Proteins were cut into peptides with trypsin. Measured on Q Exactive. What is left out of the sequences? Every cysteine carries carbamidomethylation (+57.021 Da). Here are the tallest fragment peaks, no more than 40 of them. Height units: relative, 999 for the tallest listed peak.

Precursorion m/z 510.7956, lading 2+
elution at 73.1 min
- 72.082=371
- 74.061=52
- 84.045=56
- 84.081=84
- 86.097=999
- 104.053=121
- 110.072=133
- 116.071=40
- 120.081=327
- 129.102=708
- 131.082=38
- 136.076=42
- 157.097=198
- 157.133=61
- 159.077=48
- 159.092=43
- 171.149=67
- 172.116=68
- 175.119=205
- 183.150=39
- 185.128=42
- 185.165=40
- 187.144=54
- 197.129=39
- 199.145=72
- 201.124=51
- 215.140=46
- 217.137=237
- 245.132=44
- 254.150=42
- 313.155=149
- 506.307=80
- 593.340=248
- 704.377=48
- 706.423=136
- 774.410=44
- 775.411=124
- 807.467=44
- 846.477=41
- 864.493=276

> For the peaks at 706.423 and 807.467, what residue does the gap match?
Peak-to-peak difference 101.044; matches threonine (T), residue mass 101.048.

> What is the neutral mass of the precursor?
The neutral mass is 1019.577 Da, from (m/z − 1.00728) × 2.

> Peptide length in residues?
Number of residues: 10.

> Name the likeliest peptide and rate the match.
GVGTLSALFR, probability 99%

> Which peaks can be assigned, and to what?
72.082 = Imm-V | 74.061 = Imm-T | 86.097 = Imm-L/I | 120.081 = Imm-F | 129.102 = a2 | 131.082 = internal-GT-CO | 157.097 = b2 | 157.133 = internal-AL-CO | 159.077 = internal-GT | 175.119 = y1 | 185.128 = internal-AL | 187.144 = internal-TL-CO | 197.129 = internal-TL-H2O | 201.124 = internal-LS | 215.140 = internal-TL | 506.307 = y4 | 593.340 = y5 | 706.423 = y6 | 807.467 = y7 | 846.477 = b9 | 864.493 = y8

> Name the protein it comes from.
histidine kinase (MXAN_0399, Q1DFA3), residues 417 to 426.

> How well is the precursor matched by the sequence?
The calculated m/z equals 510.7955; accordingly, the error equals +0.3 ppm.

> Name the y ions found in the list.
y1, y4, y5, y6, y7 and y8.

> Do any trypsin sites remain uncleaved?
Missed sites: 0.